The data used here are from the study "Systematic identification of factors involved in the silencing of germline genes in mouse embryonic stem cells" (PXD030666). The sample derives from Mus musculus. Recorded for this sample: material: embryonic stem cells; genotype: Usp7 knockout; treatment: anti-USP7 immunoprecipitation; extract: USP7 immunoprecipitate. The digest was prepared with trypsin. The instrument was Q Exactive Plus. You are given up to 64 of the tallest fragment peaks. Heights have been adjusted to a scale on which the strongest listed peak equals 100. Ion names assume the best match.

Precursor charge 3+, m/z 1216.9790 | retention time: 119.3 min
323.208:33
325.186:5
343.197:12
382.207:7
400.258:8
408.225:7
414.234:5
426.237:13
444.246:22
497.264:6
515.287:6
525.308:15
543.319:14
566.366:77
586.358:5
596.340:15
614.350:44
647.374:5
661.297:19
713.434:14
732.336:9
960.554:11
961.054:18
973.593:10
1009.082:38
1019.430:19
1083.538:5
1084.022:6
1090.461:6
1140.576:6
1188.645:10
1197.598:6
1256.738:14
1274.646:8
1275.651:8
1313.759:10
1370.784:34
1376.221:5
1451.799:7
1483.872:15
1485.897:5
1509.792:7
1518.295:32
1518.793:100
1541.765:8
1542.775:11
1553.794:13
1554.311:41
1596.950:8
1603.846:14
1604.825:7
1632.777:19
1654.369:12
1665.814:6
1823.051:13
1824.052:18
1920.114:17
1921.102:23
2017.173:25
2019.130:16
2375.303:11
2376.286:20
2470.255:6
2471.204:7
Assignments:
566.366	y(5)
713.434	y(6) +F
973.593	y(8) +FI
1256.738	y(11) +PSV
1313.759	y(12) +G
1370.784	y(13) +G
1483.872	y(14) +L
1596.950	y(15) +L
1823.051	y(17) +PE
1920.114	y(18) +P
960.554	y(18)^2
2017.173	y(19) +P
1009.082	y(19)^2
2375.303	y(22) +PTC[Carbamidomethyl]
1518.295	y(28)^2
1553.794	y(29)^2 +A
343.197	b(3) +VDK
444.246	b(4) +T
543.319	b(5) +V
614.350	b(6) +A
1274.646	b(12)
1632.777	b(15) +PTC[Carbamidomethyl]
1083.538	b(20)^2
1509.792	y(28)-NH3^2
325.186	b(3)-H2O
426.237	b(4)-H2O
525.308	b(5)-H2O
596.340	b(6)-H2O
586.358	a(6)
323.208	int PPK
400.258	int KTVA
414.234	int SKPT
647.374	int PPPELL
661.297	int PSTC[Carbamidomethyl]SK
961.054	y(18)^2 13C
1275.651	b(12) 13C
1518.793	y(28)^2 13C
1824.052	y(17) 13C
1921.102	y(18) 13C
2376.286	y(22) 13C
Top hit: VDKTVAPSTC[Carbamidomethyl]SKPTC[Carbamidomethyl]PPPELLGGPSVFIFPPKPK, 0.90
Mods: carbamidomethylation on C10 and carbamidomethylation on C15
Theoretical neutral mass: 3647.9095 Da
Mass error: +1.5 ppm
Share of listed intensity explained: 77%
Cleavages seen: 16 of 33
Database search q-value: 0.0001
Order not fixed by the main ion series: V1-K3, P7-K12, P13-C15, P18-E19, P24-V26, F27-I28, P30-K34